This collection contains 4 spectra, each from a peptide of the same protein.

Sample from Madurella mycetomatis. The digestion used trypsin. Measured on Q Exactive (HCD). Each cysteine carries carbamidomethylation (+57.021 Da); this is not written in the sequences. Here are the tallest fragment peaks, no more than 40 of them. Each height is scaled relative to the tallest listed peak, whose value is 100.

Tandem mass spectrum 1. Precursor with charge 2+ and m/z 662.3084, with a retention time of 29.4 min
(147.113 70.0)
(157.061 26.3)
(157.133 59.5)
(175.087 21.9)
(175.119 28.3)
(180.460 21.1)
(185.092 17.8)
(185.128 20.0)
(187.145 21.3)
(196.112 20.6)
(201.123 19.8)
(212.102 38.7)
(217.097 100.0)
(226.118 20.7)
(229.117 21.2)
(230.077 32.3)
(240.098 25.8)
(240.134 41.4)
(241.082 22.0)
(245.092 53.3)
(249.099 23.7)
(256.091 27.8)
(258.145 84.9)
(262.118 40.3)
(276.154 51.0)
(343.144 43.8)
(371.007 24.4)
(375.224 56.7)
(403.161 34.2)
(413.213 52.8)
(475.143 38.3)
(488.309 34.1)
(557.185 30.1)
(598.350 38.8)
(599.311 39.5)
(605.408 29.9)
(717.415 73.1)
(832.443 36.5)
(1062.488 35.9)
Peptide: FNDDDGTALVEK, confident, 99%
Fragment annotation: y(2)-H2O+ at 258.145 | y(7)+ at 717.415 | y(1)+ at 147.113 | y(3)+ at 375.224 | b(2)-NH3+ at 245.092 | y(2)+ at 276.154 | b(2)+ at 262.118 | b(4)-NH3+ at 475.143 | y(8)+ at 832.443 | y(10)+ at 1062.488 | y(4)+ at 488.309

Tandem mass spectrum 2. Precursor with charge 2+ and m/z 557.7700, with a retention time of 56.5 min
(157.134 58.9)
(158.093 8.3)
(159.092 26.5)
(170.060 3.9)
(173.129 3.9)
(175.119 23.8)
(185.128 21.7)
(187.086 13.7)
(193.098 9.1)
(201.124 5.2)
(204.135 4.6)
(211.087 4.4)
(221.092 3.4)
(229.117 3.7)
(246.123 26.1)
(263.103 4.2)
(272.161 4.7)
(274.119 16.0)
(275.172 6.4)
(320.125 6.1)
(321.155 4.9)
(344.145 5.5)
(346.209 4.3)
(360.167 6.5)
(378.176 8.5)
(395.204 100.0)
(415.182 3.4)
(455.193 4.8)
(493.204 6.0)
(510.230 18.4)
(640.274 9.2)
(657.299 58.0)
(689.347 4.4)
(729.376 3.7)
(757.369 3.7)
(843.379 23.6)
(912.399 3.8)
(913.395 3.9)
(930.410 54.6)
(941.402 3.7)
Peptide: ALSWFDGYR, confident, 99%
Fragment annotation: y(3)+ at 395.204 | a(2)+ at 157.134 | y(5)+ at 657.299 | y(7)+ at 930.410 | imm. W at 159.092 | int(SW-CO) at 246.123 | y(1)+ at 175.119 | y(6)+ at 843.379 | b(2)+ at 185.128 | y(4)+ at 510.230 | int(SW) at 274.119 | y(5)-NH3+ at 640.274 | int(GY-CO) at 193.098 | y(3)-NH3+ at 378.176 | y(1)-NH3+ at 158.093 | int(FDG) at 320.125 | y(4)-NH3+ at 493.204 | int(LS) at 201.124 | y(2)-NH3+ at 321.155 | b(3)+ at 272.161 | int(FD) at 263.103 | y(7)-H2O+ M+1 at 913.395 | int(LS-CO) at 173.129 | y(7)-H2O+ at 912.399 | int(GY) at 221.092

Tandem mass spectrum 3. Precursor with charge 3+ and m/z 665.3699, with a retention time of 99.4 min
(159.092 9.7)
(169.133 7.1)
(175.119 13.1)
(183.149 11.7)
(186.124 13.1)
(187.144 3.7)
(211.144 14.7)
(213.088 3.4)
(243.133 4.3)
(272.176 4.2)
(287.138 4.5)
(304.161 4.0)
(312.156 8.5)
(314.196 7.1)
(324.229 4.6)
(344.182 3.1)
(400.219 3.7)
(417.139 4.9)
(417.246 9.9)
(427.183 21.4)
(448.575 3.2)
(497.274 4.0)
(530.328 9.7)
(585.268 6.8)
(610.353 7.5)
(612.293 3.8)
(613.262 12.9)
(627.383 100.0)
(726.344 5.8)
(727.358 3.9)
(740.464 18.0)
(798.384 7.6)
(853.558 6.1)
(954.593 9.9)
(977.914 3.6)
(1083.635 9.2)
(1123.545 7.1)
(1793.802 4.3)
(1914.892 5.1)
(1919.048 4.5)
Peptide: GKPVDDWIETLLPLLER, confident, 99%
Fragment annotation: y(5)+ at 627.383 | int(PVDD) at 427.183 | y(6)+ at 740.464 | int(LP) at 211.144 | y(1)+ at 175.119 | b(2)+ at 186.124 | int(PVDDW) at 613.262 | int(LP-CO) at 183.149 | y(3)+ at 417.246 | y(8)+ at 954.593 | imm. W at 159.092 | y(4)+ at 530.328 | y(9)+ at 1083.635 | int(PVD) at 312.156 | b(7)+ at 798.384 | y(5)-NH3+ at 610.353 | b(10)-H2O+ at 1123.545 | y(5)++ at 314.196 | y(7)+ at 853.558 | int(PVDDWI) at 726.344 | int(DDW) at 417.139 | int(LLP) at 324.229 | y(2)-NH3+ at 287.138 | y(16)-H2O+ at 1919.048 | int(IE) at 243.133 | y(2)+ at 304.161 | b(5)+ at 497.274 | b(6)+ at 612.293 | y(3)-NH3+ at 400.219 | int(IET) at 344.182

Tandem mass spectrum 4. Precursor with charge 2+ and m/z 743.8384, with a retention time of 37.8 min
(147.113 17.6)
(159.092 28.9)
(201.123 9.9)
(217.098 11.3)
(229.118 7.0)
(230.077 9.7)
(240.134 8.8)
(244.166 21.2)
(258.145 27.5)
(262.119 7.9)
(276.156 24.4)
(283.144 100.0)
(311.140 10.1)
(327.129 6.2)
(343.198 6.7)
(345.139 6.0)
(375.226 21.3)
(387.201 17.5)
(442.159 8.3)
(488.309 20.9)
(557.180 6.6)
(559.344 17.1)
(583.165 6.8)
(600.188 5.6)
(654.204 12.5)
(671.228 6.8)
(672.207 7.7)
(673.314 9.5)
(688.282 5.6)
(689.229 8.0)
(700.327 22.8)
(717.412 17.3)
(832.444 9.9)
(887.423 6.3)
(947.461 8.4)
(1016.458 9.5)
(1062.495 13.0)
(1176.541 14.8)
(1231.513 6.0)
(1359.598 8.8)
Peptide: YFNDDDGTALVEK, confident, 99%
Fragment annotation: a(2)+ at 283.144 | y(2)-H2O+ at 258.145 | y(2)+ at 276.156 | y(3)+ at 375.226 | y(4)+ at 488.309 | y(1)+ at 147.113 | y(7)+ at 717.412 | y(5)+ at 559.344 | y(11)+ at 1176.541 | y(10)+ at 1062.495 | b(2)+ at 311.140 | int(VE-CO) at 201.123 | y(8)+ at 832.444 | int(ND) at 230.077 | y(9)+ at 947.461 | int(FN) at 262.119 | int(VE) at 229.118 | int(GTAL) at 343.198 | int(DGTA) at 345.139

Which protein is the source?
6-phosphogluconate dehydrogenase, decarboxylating (MMYC01_202866, A0A175W9A6).

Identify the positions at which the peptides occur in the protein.
GKPVDDWIETLLPLLER (107-123), YFNDDDGTALVEK (269-281), FNDDDGTALVEK (270-281), ALSWFDGYR (455-463).

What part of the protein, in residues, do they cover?
The sequence coverage is 39 of 519 residues, equal to 8%.